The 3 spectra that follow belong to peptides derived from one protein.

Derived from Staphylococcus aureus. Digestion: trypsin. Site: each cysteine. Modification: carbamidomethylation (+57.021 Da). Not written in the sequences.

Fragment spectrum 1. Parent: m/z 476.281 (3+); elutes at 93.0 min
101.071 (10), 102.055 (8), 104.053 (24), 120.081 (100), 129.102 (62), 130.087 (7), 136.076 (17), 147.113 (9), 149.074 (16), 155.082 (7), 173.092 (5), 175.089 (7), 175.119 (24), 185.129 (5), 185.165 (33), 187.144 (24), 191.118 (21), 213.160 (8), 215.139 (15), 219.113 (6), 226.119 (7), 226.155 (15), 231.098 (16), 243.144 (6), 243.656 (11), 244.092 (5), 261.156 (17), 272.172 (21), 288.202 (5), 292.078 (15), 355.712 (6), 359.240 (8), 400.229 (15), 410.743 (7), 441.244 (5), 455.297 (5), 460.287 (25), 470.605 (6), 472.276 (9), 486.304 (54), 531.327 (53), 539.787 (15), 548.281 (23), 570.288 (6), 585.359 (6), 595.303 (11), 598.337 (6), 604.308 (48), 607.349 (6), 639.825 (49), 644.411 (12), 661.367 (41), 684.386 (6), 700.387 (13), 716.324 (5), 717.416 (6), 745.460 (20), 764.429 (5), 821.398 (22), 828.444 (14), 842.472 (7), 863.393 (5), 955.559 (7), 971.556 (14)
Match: KTEILDQLPKNK (99%)
Explained peaks:
101.071: imm Q
102.055: imm E
129.102: y1-H2O
130.087: y1-NH3
147.113: y1
243.144: y2-H2O
243.656: y4 2+
261.156: y2
355.712: y6-NH3 2+
470.605: precursor-NH3 3+
472.276: b4
486.304: y4
585.359: b5
700.387: b6
828.444: b7
842.472: y7
955.559: y8

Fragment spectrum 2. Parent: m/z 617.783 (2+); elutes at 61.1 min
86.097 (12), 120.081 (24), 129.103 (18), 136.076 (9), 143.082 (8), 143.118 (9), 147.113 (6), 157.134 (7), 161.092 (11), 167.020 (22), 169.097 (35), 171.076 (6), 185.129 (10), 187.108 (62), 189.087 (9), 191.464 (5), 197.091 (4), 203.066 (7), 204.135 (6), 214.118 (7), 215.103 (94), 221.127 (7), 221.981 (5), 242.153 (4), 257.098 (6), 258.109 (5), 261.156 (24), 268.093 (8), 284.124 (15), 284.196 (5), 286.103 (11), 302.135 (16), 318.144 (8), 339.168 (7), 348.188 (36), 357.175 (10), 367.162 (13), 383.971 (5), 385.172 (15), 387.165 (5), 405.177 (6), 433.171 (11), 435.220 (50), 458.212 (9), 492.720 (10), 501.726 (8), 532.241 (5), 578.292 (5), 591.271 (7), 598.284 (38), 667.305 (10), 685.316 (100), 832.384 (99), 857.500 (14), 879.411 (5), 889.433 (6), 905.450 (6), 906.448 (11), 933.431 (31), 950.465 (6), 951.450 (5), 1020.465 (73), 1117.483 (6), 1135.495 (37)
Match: VDSTFSYSSGGK (99%)
Explained peaks:
120.081: imm F
129.103: y1-H2O
136.076: imm Y
147.113: y1
161.092: int(ST-CO)
171.076: int(ST-H2O)
187.108: a2
189.087: int(ST)
197.091: b2-H2O
203.066: int(DS)
204.135: y2
215.103: b2
261.156: y3
284.124: b3-H2O
302.135: b3
348.188: y4
385.172: b4-H2O
435.220: y5
458.212: y9-H2O 2+
501.726: y10-H2O 2+
532.241: b5-H2O
598.284: y6
667.305: y7-H2O
685.316: y7
832.384: y8
933.431: y9
1020.465: y10
1117.483: y11-H2O
1135.495: y11

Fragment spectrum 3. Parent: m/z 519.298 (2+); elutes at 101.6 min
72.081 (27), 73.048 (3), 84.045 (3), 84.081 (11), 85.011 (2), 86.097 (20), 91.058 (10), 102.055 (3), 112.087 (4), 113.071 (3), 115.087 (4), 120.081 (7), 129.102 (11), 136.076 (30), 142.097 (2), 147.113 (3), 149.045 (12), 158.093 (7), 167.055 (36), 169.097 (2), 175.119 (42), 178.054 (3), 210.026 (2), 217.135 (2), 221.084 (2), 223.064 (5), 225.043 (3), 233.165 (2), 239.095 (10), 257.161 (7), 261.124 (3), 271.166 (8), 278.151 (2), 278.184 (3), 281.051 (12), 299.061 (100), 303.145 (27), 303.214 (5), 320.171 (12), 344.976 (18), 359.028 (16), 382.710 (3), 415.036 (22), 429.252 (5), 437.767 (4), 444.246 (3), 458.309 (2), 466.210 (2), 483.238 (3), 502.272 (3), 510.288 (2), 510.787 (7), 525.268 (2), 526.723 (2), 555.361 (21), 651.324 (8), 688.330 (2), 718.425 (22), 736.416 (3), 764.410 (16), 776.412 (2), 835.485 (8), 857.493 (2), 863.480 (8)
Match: YRYPALVR (99%)
Explained peaks:
72.081: imm V
86.097: imm L/I
112.087: imm R-NH3
136.076: imm Y
158.093: y1-NH3
169.097: int(PA)
175.119: y1
257.161: y2-NH3
261.124: int(YP)
278.184: y5 2+
303.145: b2-NH3
320.171: b2
382.710: b6 2+
429.252: y7-NH3 2+
437.767: y7 2+
458.309: y4
466.210: b3-NH3
483.238: b3
510.288: precursor-H2O 2+
510.787: precursor-NH3 2+
555.361: y5
651.324: b5
718.425: y6
736.416: a6
764.410: b6
835.485: a7
857.493: y7-NH3
863.480: b7

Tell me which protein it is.
Uncharacterized leukocidin-like protein 2 (SAV2005, Q931I5).

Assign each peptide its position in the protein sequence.
KTEILDQLPKNK (149-160), VDSTFSYSSGGK (166-177), YRYPALVR (260-267).

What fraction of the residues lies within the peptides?
32 out of 351 residues (9%).